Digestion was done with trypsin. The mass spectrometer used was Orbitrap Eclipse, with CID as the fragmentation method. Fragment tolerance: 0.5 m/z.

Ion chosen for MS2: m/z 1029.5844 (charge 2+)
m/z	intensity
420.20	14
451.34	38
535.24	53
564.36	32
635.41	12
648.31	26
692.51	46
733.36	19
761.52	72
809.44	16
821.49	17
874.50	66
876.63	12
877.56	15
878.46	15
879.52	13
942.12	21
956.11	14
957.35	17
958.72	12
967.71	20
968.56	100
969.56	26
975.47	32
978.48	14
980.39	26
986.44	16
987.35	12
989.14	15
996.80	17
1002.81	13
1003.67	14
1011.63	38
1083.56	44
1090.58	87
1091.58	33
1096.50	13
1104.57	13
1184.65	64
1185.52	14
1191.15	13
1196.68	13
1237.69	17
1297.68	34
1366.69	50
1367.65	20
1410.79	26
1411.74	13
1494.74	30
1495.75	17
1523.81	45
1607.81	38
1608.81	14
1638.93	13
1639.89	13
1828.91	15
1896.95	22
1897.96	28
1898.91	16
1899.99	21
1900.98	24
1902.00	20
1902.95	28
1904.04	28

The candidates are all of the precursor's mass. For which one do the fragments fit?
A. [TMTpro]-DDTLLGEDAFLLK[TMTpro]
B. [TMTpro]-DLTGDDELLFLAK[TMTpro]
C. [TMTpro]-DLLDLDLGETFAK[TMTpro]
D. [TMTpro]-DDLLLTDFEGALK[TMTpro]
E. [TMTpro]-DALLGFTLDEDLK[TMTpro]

D ([TMTpro]-DDLLLTDFEGALK[TMTpro]).

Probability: 99%
Explained peaks: b1 420.20; y1 451.34; b2 535.24; y2 564.36; y3 635.41; b3 648.31; y4 692.51; a4 733.36; b4 761.52; y5 821.49; b5 874.50; y6 968.56; y6 isotope 969.56; b6 975.47; y7 1083.56; b7 1090.58; b7 isotope 1091.58; y8 1184.65; y8 isotope 1185.52; b8 1237.69; y9 1297.68; b9 1366.69; b9 isotope 1367.65; y10 1410.79; y10 isotope 1411.74; b11 1494.74; b11 isotope 1495.75; y11 1523.81; b12 1607.81; b12 isotope 1608.81; y12 1638.93; y12 isotope 1639.89